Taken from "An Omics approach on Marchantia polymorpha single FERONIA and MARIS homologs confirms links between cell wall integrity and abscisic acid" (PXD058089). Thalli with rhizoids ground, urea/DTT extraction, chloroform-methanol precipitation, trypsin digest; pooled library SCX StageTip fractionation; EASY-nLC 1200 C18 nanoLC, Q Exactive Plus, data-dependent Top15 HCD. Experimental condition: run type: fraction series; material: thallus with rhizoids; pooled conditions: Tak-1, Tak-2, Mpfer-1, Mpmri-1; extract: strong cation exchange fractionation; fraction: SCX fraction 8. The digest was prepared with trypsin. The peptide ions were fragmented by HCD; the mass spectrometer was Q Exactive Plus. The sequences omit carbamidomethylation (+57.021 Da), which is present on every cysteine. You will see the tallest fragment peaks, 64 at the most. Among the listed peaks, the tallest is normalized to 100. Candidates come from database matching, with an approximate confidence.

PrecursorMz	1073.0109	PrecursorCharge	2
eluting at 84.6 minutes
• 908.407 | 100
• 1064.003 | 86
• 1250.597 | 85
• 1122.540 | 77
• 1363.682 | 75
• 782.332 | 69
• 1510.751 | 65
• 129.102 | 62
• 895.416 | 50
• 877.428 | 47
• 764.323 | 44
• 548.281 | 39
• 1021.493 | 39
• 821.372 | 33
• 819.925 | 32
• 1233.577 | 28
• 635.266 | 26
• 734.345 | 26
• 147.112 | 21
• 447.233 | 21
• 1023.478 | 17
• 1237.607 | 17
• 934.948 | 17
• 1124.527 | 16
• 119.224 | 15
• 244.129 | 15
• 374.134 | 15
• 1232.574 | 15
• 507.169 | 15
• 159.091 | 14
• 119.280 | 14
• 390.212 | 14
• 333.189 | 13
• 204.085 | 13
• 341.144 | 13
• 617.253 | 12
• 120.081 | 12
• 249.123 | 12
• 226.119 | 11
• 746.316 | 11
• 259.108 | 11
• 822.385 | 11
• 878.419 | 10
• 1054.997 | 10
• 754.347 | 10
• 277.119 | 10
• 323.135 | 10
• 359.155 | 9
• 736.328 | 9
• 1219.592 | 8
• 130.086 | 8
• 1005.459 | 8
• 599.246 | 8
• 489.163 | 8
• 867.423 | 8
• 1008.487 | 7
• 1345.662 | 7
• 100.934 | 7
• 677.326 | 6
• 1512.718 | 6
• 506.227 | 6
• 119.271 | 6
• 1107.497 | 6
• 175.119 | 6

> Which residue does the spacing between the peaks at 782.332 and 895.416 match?
That is a gap of 113.084, so it matches leucine or isoleucine (L/I) (residue mass 113.084).

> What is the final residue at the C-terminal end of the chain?
K, lysine.

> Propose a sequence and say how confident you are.
EFDDKFIQTISSGETGGWK (0.99)

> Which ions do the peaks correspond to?
120.081: Imm-F
129.102: y1-H2O+
130.086: y1-NH3+
147.112: y1+
159.091: Imm-W
244.129: int DK
249.123: a2+
259.108: b2-H2O+
277.119: b2+
333.189: y2+
359.155: int DDK
374.134: b3-H2O+
390.212: y3+
447.233: y4+
489.163: b4-H2O+
507.169: b4+
548.281: y5+
617.253: b5-H2O+
635.266: b5+
677.326: y6+
734.345: y7+
764.323: b6-H2O+
782.332: b6+
819.925: y15++
821.372: y8+
867.423: a7+
895.416: b7+
908.407: y9+
934.948: y17++
1005.459: b8-H2O+
1008.487: y18++
1021.493: y10+
1023.478: b8+
1064.003: p-H2O++
1107.497: b9-NH3+
1122.540: y11+
1124.527: b9+
1219.592: b10-H2O+
1233.577: y12-NH3+
1237.607: b10+
1250.597: y12+
1345.662: y13-H2O+
1363.682: y13+
1510.751: y14+

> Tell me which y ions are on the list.
y1, y2, y3, y4, y5, y6, y7, y8, y9, y10, y11, y12, y13, y14, y15, y17 and y18.

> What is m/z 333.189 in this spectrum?
The peak at m/z 333.189 comes from y2+, that is, the last 2 residues (WK), charge 1+.